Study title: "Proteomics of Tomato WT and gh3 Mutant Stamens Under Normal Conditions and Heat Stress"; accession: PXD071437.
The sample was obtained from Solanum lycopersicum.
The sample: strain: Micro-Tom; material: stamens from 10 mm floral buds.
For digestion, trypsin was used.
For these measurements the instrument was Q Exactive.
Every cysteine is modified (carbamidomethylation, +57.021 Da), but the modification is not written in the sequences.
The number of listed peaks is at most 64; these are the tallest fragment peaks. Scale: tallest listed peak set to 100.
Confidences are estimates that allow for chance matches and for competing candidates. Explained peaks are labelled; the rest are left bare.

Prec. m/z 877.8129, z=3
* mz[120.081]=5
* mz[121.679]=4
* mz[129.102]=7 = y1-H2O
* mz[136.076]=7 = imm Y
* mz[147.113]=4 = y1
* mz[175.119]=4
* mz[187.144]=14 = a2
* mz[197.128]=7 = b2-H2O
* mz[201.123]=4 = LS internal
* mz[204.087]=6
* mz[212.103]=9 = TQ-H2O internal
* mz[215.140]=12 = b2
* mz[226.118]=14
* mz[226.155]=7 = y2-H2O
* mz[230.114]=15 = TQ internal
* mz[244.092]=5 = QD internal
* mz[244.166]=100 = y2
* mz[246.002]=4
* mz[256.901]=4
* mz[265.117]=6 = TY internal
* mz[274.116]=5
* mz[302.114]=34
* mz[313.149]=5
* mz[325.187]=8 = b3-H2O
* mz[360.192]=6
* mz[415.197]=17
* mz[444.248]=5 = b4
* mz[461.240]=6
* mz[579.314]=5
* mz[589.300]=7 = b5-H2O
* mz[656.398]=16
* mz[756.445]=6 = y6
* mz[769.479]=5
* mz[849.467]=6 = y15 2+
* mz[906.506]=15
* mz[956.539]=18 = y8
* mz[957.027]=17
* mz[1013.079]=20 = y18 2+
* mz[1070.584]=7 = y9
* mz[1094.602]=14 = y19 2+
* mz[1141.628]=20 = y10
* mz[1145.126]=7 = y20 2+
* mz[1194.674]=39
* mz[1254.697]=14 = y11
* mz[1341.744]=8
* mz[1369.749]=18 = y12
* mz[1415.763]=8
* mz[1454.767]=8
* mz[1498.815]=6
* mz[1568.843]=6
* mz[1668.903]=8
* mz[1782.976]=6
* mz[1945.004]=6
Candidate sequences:
* LTQTYLTLSLQDIANTVQLRDPK (99%)
Mods: none; Chemical formula: C116H195N31O38; Theoretical neutral mass: 2630.4279 Da; Backbone bonds with an ion: 13 of 22; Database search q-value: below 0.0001; Protein: COP9 signalosome complex subunit 3 (CSN3, A0A3Q7FDZ3); Protein positions: 310-332; Organism: Solanum lycopersicum; Order not shown by the fragments: L1-T2, L6-L8, S9-Q11, T16-V17, Q18-D21
Likely co-fragmented peptide: DWIFPEQALPADLIK, 2+, precursor 878.47. Ions: b2 302.114, b3 415.197, y6 656.398, y7 769.479, y11 1194.674, y12 1341.744